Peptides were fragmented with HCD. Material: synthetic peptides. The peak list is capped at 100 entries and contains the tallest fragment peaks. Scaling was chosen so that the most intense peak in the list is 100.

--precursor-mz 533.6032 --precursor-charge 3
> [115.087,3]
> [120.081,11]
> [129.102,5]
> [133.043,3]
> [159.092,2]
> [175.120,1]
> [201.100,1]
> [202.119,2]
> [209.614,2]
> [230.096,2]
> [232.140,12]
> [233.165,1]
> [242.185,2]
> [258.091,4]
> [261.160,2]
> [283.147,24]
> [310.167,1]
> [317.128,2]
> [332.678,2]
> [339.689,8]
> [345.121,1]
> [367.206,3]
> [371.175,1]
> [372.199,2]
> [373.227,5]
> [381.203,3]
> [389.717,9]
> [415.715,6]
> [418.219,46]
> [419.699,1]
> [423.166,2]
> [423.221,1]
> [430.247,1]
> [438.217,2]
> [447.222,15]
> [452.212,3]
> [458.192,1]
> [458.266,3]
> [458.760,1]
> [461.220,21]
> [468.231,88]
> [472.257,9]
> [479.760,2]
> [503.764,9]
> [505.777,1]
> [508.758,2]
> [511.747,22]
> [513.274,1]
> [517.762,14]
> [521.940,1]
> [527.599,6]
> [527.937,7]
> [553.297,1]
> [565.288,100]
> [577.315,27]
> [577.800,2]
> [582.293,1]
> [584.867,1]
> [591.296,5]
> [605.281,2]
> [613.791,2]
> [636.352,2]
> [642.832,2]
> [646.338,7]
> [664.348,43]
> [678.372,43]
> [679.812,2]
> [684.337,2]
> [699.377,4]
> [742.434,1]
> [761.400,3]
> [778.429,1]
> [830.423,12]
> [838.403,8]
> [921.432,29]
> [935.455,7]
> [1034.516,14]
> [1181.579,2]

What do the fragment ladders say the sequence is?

Precursor: m/z 533.6032; charge: 3+; neutral mass: 1597.788 Da.

y series (read from the C-terminus; start 19.018, water plus a proton):
y1 175.120: +156.102 = R
y2 232.140: +57.020 = G
y3 418.219: +186.079 = W
y4 565.288: +147.069 = F
y5 678.372: +113.084 = L/I
y6 838.403: +160.031 = C(+57.02)
y7 935.455: +97.052 = P
Beyond the last y ion, up to the whole peptide (MH+): 663.34 = an unassigned stretch

The b series is read from the N-terminus and starts from a proton (1.007):
b2 242.185: +241.178 = a gap that could be K + L/I
b3 373.227: +131.042 = M
b4 430.247: +57.020 = G
b5 577.315: +147.068 = F
b6 664.348: +87.033 = S
b7 761.400: +97.052 = P
b8 921.432: +160.032 = C(+57.02)
b9 1034.516: +113.084 = L/I
b10 1181.579: +147.063 = F
The gap from the last b ion to the whole peptide (MH+, less water) is 399.21, which corresponds to an unassigned stretch

That gives {241.178}MGFSPC[Carbamidomethyl]LFWGR; these steps do not settle the rest. Read L as L or I.

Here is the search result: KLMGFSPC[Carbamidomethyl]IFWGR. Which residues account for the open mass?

241.178 = KL (calculated 241.179)
The whole peptide comes to 1597.790 Da, against 1597.788 measured.

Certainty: 99%
Fragment matches: imm F at 120.081, imm C(cam) at 133.043, imm W at 159.092, y1 at 175.120, y3-NH3++ at 201.100, y3++ at 209.614, int PC[Carbamidomethyl]-CO at 230.096, y2 at 232.140, int IF-CO at 233.165, b2 at 242.185, int PC[Carbamidomethyl] at 258.091, int IF at 261.160, y4++ at 283.147, b6++ at 332.678, y5++ at 339.689, int SPC[Carbamidomethyl] at 345.121, int PC[Carbamidomethyl]I at 371.175, b7-H2O++ at 372.199, b3 at 373.227, b7++ at 381.203, y3 at 418.219, int MGFS at 423.166, b4 at 430.247, b8-H2O++ at 452.212, b8++ at 461.220, y7++ at 468.231, b9-H2O++ at 508.758, y8++ at 511.747, b9++ at 517.762, parent-H2O+++ at 527.599, parent-H2O+++ M+1 at 527.937, y4 at 565.288, b5 at 577.315, b10-H2O++ at 582.293, b10++ at 591.296, y10-NH3++ at 605.281, y10++ at 613.791, a6 at 636.352, b6-H2O at 646.338, b6 at 664.348, y5 at 678.372, b11++ at 684.337, b7 at 761.400, y6 at 838.403, b8 at 921.432, y7 at 935.455, b9 at 1034.516, b10 at 1181.579